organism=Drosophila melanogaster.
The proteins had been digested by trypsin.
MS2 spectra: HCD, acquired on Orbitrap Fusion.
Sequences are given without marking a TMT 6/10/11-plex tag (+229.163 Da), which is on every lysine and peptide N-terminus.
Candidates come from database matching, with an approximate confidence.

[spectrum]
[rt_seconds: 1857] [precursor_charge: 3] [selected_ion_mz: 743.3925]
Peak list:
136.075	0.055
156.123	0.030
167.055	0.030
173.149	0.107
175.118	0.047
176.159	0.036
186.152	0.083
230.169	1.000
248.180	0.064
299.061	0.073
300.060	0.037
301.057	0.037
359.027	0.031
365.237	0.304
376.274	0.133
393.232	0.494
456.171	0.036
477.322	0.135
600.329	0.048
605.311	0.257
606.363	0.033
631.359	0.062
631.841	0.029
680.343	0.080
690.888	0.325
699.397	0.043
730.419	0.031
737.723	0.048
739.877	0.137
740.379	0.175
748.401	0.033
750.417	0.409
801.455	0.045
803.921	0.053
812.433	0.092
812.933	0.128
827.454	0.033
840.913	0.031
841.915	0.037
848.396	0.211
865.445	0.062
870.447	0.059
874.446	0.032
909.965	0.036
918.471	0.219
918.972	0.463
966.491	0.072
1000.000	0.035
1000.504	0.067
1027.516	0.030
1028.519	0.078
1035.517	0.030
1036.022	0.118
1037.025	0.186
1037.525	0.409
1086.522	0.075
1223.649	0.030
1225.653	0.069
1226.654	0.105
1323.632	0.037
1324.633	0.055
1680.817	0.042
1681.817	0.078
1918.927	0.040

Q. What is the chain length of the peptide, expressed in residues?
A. A total of 14 residues.

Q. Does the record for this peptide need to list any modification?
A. No, nothing to report.

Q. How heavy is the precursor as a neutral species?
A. 2227.156 Da, calculated as (m/z − 1.00728) × 3.

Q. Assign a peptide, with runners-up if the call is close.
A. YPDQDGKTDGSETK
Conf.: near certain, 99%

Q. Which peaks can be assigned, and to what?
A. imm. Y at 136.075, intact tag at 230.169, a1 at 365.237, y1 at 376.274, b1 at 393.232, int(PDQD) at 456.171, y2 at 477.322, b3 at 605.311, y3 at 606.363, int(DGKT) at 631.359, b7²⁺ at 631.841, y9²⁺ at 690.888, b9²⁺ at 739.877, b9²⁺ 13C at 740.379, y10²⁺ at 748.401, y5 at 750.417, y11-NH3²⁺ at 803.921, y11²⁺ at 812.433, y11²⁺ 13C at 812.933, b5 at 848.396, y6 at 865.445, int(PDQDGK) at 870.447, y13-NH3²⁺ at 909.965, y13²⁺ at 918.471, y13²⁺ 13C at 918.972, y7 at 966.491

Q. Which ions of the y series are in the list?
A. y1, y2, y3, y5, y6, y7, y9, y10, y11 and y13.

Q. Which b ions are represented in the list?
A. b1, b3, b5, b7 and b9.

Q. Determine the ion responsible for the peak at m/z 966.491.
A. That's y7 at m/z 966.491, in other words the last 7 residues (TDGSETK), charge 1+.

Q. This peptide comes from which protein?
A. Prolyl endopeptidase (Dmel\CG5355, Q9VKW5), residues 236 to 249; number of other genes with the same peptide: 1.